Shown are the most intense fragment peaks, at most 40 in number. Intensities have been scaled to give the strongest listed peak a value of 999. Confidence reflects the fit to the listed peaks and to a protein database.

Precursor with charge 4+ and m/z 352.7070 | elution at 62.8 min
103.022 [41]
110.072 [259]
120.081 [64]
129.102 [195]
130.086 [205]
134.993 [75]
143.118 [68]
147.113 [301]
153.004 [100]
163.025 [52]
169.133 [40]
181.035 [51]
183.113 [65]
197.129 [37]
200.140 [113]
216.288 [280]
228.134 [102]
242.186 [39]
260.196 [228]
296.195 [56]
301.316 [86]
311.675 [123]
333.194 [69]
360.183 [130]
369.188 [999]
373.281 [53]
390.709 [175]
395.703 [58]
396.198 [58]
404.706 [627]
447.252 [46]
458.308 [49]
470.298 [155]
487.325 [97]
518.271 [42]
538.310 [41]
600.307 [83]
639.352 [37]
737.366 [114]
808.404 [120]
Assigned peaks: y(1) +K at 147.113 | y(2) +L at 260.196 | y(3) +I at 373.281 | y(4) +N at 487.325 | b(5)++ at 311.675 | b(6) +D at 737.366 | b(6)++ at 369.188 | b(7) +A at 808.404 | b(7)++ at 404.706 | b(9)++ +IN at 518.271 | y(1)-H2O at 129.102 | y(1)-NH3 at 130.086 | y(2)-H2O at 242.186 | y(4)-NH3 at 470.298 | b(6)-H2O++ at 360.183 | b(7)-H2O++ at 395.703 | b(7)-NH3++ at 396.198 | int(IN-CO) at 200.140 | int(IN) at 228.134 | imm(H) at 110.072
Top candidate: HSRLQDAINILK
Match probability: 0.99
Next best: none
PTMs: none
Precursor mass error: -0.4 ppm
Intensity explained: 73%
Protein: Leucine-rich PPR motif-containing protein, mitochondrial (Lrpprc, Q6PB66)
Order taken from the database: H1-Q5

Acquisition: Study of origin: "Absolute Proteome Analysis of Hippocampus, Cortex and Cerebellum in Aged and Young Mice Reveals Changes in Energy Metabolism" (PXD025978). The origin of the sample is Mus musculus. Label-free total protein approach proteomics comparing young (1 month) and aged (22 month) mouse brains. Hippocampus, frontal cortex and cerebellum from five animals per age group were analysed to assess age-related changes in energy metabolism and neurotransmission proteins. Protein cleavage by trypsin. Mass spectrometer Q Exactive HF, fragmentation HCD.